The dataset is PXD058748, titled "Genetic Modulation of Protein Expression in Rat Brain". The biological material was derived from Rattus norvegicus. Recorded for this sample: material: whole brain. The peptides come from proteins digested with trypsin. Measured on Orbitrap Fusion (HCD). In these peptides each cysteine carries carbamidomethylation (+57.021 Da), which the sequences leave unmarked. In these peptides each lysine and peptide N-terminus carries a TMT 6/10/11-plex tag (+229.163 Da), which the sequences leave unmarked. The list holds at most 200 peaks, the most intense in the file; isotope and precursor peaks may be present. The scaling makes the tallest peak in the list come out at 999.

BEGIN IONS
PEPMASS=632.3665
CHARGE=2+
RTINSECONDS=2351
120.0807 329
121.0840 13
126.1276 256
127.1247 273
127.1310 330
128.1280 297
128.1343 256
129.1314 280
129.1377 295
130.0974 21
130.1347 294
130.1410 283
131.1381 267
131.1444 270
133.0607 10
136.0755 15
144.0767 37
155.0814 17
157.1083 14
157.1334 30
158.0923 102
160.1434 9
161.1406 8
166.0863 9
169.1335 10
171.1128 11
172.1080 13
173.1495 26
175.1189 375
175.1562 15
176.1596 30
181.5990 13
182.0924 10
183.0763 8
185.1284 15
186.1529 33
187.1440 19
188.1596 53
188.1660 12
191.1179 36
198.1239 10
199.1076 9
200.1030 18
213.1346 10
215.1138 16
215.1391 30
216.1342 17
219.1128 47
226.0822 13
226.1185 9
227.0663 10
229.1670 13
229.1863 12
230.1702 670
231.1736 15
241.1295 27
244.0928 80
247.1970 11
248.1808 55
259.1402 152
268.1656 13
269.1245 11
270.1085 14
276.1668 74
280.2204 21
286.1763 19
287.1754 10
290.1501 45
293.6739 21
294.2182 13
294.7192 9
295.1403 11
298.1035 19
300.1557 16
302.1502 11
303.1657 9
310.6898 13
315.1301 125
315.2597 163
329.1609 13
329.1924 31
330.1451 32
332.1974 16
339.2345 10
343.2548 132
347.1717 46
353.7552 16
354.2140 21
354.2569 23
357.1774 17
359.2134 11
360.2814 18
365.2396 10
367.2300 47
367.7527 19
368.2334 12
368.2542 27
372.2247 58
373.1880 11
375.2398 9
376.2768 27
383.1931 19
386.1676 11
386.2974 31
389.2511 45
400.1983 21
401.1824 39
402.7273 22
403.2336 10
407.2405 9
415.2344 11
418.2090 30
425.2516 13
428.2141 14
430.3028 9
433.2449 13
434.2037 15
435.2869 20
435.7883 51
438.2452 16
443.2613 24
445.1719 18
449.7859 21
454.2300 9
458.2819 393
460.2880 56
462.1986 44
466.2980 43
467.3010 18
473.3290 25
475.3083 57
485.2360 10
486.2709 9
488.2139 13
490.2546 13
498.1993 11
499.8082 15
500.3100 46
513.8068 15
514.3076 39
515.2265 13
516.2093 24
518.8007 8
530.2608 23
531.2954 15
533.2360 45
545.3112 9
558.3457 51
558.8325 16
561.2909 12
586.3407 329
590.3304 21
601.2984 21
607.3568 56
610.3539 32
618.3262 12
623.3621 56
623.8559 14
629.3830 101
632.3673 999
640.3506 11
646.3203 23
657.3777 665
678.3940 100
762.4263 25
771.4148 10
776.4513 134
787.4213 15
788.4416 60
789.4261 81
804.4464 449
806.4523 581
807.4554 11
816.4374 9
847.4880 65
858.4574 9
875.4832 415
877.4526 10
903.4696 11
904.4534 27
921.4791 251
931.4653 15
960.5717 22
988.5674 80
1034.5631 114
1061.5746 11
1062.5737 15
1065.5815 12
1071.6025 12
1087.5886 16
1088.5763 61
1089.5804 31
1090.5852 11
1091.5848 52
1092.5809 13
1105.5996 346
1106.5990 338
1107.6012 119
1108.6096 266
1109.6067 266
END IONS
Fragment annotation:
* 120.08 = immonium F
* 121.08 = immonium F M+1
* 126.13 = tag reporter
* 127.12 = tag reporter
* 127.13 = tag reporter
* 128.13 = tag reporter
* 128.13 = tag reporter
* 129.13 = tag reporter
* 129.14 = tag reporter
* 130.13 = tag reporter
* 130.14 = tag reporter
* 131.14 = tag reporter
* 131.14 = tag reporter
* 157.11 = y1-H2O
* 157.13 = internal AL-CO
* 158.09 = y1-NH3
* 172.11 = internal QA-CO
* 175.12 = y1
* 185.13 = internal AL
* 187.14 = internal LT-CO
* 191.12 = internal AF-CO
* 200.10 = internal QA
* 215.14 = internal LT
* 219.11 = internal AF
* 230.17 = cleaved tag
* 231.17 = cleaved tag M+1
* 244.09 = internal DQ
* 259.14 = y2-NH3
* 268.17 = internal ALT-H2O
* 276.17 = y2
* 286.18 = internal ALT
* 290.15 = internal AFA
* 315.13 = internal DQA
* 315.26 = a1
* 332.20 = internal FAL
* 343.25 = b1
* 347.17 = internal QAF
* 372.22 = y3-NH3
* 389.25 = y3
* 403.23 = internal AFAL
* 418.21 = internal QAFA
* 433.24 = internal FALT
* 443.26 = y4-NH3
* 458.28 = b2
* 460.29 = y4
* 462.20 = internal DQAF
* 558.35 = a3
* 586.34 = b3
* 590.33 = y5-NH3
* 607.36 = y5
* 623.36 = precursor-H2O^2
* 623.86 = precursor-NH3^2
* 629.38 = a4
* 632.37 = precursor^2
* 640.35 = b4-NH3
* 657.38 = b4
* 678.39 = y6
* 776.45 = a5
* 787.42 = b5-NH3
* 788.44 = y7-H2O
* 789.43 = y7-NH3
* 804.45 = b5
* 806.45 = y7
* 807.46 = y7 M+1
* 847.49 = a6
* 858.46 = b6-NH3
* 875.48 = b6
* 903.47 = y8-H2O
* 904.45 = y8-NH3
* 921.48 = y8
* 960.57 = a7
* 988.57 = b7
* 1071.60 = b8-H2O
Candidate: IDQAFALTR - 99%
Mods: only the fixed ones
Precursor mass error: -0.1 ppm
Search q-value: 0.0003
From protein: Cysteine sulfinic acid decarboxylase (Csad, Q64611)
Position in protein: 381-389
Stretches of unproven order: none